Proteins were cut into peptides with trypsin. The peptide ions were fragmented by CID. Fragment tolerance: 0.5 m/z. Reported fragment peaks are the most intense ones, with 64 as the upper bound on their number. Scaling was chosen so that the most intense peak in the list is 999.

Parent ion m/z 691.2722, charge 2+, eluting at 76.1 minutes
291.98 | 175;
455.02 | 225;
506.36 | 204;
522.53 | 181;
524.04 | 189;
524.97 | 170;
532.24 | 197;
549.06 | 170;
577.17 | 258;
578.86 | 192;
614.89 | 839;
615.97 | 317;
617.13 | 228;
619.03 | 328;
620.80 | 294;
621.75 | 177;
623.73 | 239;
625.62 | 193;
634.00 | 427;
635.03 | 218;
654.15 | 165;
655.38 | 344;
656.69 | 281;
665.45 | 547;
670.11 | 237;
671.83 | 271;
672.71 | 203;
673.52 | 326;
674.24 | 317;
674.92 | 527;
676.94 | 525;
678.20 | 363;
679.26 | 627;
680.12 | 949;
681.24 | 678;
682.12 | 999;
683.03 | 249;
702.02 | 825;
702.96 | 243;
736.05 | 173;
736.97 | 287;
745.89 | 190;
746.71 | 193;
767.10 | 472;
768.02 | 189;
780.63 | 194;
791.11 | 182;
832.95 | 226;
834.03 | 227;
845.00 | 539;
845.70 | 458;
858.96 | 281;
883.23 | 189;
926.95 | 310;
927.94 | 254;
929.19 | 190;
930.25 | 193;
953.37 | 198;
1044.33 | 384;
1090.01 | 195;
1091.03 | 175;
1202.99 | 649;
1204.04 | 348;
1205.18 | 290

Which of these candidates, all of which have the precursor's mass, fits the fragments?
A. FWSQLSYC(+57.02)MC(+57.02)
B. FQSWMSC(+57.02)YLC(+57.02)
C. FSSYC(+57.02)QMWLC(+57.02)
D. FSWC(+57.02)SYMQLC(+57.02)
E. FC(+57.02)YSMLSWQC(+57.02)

It's B: FQSWMSC(+57.02)YLC(+57.02).

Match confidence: very high, 99%
What each peak is: 291.98 [y2] | 455.02 [y3] | 549.06 [b4] | 614.89 [y4] | 615.97 [y4 13C] | 680.12 [b5] | 682.12 [parent-H2O++] | 702.02 [y5] | 702.96 [y5 13C] | 767.10 [b6] | 768.02 [b6 13C] | 832.95 [y6]